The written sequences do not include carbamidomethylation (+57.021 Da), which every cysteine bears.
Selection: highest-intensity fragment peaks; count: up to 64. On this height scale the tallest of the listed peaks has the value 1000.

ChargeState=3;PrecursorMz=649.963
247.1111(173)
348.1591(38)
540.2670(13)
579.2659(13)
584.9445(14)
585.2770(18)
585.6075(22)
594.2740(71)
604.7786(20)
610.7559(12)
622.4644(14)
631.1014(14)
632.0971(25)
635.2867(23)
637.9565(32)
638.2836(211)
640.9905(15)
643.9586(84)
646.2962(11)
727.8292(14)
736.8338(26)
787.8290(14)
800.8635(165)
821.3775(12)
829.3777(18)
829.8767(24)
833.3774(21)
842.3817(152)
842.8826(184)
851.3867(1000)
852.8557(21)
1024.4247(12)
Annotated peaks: y2 +PM = 247.1111 | y3 +T = 348.1591 | b10 2+ = 604.7786 | b12 2+ +TY = 736.8338 | b13 2+ +Q = 800.8635 | b14 2+ +T = 851.3867 | y9-H2O = 1024.4247 | y13-H2O 2+ = 787.8290 | b11-H2O 2+ = 646.2962 | b12-H2O 2+ = 727.8292 | b14-H2O 2+ = 842.3817 | precursor-H2O 3+ = 643.9586 | b14-H2O 2+ isotope = 842.8826
Sequence: LLEHFHEGNMTYQTPM
ID confidence: 0.85
Alternatives: other, probability 0.15
Modifications: none
Formula: C86H126N22O26S2
Matched intensity: 76%
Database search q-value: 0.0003
From protein: Putative formate dehydrogenase SAV2309 (SAV2309, Q931G2)
Species: Staphylococcus aureus
Measured neutral mass: 1946.867 Da
Termini: one end was not made by the enzyme
Order taken from the database: L1-M10, T11-Y12, P15-M16

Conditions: The sample was prepared from Staphylococcus aureus. Live cells labelled with biotinylated probes (2 µM) or DMSO, lysed in RIPA, streptavidin enrichment, on-bead trypsin digestion, C18 cleanup; nanoLC C18 60 min gradient, Orbitrap Exploris 480 DDA Top20; Proteome Discoverer 2.5. Experimental condition: strain: USA300 JE2; material: cells; medium: tryptic soy agar with 100 mM MgCl2; time: 24 h growth; extract: streptavidin enrichment of probe-labelled proteins. Proteolysis was carried out with trypsin. How were the ions fragmented? By CID.